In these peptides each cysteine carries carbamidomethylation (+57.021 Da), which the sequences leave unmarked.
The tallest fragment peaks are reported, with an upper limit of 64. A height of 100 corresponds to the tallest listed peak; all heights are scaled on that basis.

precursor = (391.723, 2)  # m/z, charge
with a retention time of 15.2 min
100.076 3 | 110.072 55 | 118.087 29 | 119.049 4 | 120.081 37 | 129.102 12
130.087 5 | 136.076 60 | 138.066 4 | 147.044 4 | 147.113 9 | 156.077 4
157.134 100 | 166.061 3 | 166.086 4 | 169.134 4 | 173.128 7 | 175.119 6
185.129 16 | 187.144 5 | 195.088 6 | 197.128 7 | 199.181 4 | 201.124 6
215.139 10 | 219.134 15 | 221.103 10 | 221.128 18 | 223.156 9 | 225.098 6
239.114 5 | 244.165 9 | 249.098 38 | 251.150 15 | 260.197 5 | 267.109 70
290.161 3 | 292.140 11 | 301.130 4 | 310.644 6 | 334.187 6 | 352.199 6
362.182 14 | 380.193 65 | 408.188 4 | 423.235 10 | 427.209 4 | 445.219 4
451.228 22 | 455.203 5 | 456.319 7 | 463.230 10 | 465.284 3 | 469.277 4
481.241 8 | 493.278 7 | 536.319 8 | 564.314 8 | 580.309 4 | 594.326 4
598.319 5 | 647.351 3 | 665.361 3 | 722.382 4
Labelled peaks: [(118.087, "y1 +V"), (219.134, "y2 +T"), (469.277, "y4 +HI"), (598.319, "y5 +E"), (185.129, "b2 +AL"), (451.228, "b4 +EH"), (564.314, "b5 +I"), (665.361, "b6 +T"), (100.076, "y1-18"), (201.124, "y2-18"), (580.309, "y5-18"), (647.351, "b6-18"), (157.134, "a2"), (423.235, "a4"), (536.319, "a5"), (334.187, "internal HIT-18"), (352.199, "internal HIT"), (362.182, "internal LEH-18"), (380.193, "internal LEH"), (481.241, "internal EHIT"), (493.278, "internal LEHI"), (110.072, "H immonium")]
Peptide candidates:
1. ALEHITV [0.98]
Formula: C35H59N9O11
Theoretical neutral mass: 781.4334 Da
Cleavages seen: 5 of 6
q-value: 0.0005
Protein match: Clustered mitochondria protein 1 (CLU1, Q03690)
Position in protein: 1167-1173
Neutral mass: 781.431 Da
Cleavage: one end was not made by the enzyme

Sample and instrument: This sample is of Saccharomyces cerevisiae origin. Experimental condition: material: affinity-purified protein complexes from cell lysate; medium: YPD rich medium; time: grown to OD600 1.0; extract: anti-FLAG or IgG bead affinity purification, on-bead trypsin digest. The proteins had been digested by trypsin. Fragment spectra were generated by HCD and measured on Q Exactive HF.